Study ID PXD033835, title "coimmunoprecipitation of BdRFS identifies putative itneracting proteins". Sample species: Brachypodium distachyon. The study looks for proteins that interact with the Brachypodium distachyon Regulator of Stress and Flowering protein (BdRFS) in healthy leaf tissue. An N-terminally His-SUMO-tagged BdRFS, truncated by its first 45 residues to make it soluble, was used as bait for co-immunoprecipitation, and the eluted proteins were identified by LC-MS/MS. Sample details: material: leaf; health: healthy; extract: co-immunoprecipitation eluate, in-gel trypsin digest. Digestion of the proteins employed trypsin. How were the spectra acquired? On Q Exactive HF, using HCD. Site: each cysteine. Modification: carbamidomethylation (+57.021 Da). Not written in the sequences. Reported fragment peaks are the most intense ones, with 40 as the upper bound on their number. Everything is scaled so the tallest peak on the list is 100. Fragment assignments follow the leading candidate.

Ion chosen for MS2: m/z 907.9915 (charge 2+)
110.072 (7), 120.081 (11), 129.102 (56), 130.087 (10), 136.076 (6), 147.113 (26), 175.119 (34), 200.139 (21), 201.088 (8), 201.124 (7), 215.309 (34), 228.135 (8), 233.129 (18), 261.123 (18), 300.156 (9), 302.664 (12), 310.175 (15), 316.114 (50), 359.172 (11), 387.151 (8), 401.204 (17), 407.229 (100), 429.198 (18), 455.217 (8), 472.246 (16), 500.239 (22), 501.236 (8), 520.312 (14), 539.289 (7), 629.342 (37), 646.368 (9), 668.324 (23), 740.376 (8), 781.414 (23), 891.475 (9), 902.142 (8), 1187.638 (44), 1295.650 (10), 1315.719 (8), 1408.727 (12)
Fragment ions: y1+ 147.113, y2+ 310.175, y3+ 407.229, y4+ 520.312, y10+ 1187.638, y11+ 1315.719, b2+ 201.088, b3+ 316.114, b4+ 429.198, b5+ 500.239, b12+ 1295.650, b13+ 1408.727, y1-H2O+ 129.102, y1-NH3+ 130.087, b10-H2O++ 539.289, a4+ 401.204, internal-AK 200.139, internal-PY-CO 233.129, internal-PY 261.123, internal-DLA 300.156, internal-PLQEAE 668.324, immonium Y 136.076
Proposed sequence: AEDLAKPLQEAEIPYK, 90%
Formula: C82H131N19O27
Precursor mass error: +12.3 ppm
Cleavages seen: 9 of 15
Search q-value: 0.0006
Species: Brachypodium distachyon
Neutral mass: 1813.968 Da
Residues whose order the peaks leave open: A1-E2, P7-E12